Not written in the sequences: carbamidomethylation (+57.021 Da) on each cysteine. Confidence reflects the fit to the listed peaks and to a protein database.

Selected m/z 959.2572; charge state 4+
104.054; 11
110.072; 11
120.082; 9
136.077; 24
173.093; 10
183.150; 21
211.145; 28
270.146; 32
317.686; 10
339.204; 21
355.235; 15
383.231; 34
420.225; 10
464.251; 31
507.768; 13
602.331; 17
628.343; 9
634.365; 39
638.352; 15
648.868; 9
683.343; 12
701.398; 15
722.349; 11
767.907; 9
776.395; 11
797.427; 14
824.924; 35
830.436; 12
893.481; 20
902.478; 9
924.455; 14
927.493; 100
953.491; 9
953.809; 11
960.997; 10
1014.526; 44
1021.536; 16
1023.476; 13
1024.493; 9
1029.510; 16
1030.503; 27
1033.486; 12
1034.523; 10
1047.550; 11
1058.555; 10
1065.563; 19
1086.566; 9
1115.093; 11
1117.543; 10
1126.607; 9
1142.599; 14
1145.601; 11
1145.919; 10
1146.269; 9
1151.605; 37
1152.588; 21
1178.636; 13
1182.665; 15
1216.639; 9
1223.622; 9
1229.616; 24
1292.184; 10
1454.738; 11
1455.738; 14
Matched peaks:
y5	602.331
y6	701.398
y7	830.436
y8	927.493
y8^2	464.251
y9	1014.526
y9^2	507.768
y10	1142.599
y11	1229.616
y13	1454.738
y14^2	776.395
y15^2	824.924
y20^2	1058.555
y21^2	1115.093
y31^3	1086.566
b2	173.093
b3	270.146
b4	383.231
b11	1065.563
b11-H2O	1047.550
b12-NH3	1145.601
a4	355.235
internal-PL-CO	183.150
internal-PL	211.145
internal-PLQ	339.204
internal-PPPQ	420.225
imm. M	104.054
y13 iso1	1455.738
Possible identities:
#1 TAPLPPASQTTPLQMALNGKPAPPPQSQSPEVEQLGR 90%
Modifications: none | Molecular formula: C167H273N47O54S | Error: +5.6 ppm | Share of listed intensity explained: 54% | Source protein: Nuclear pore complex protein Nup98-Nup96 (NUP98, P52948) | Residues: 906-942 | Precursor neutral mass: 3833.000 Da

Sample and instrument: The sample originates from Homo sapiens. Experimental condition: extract: whole proteome; method: triplex SILAC (light/medium/heavy), basic reversed-phase fractionation, Q Exactive; silac mix: light DMSO, medium lenalidomide 1 uM, heavy lenalidomide 10 uM; fraction: 15. The peptides come from proteins digested with trypsin. The experiment used HCD for fragmentation.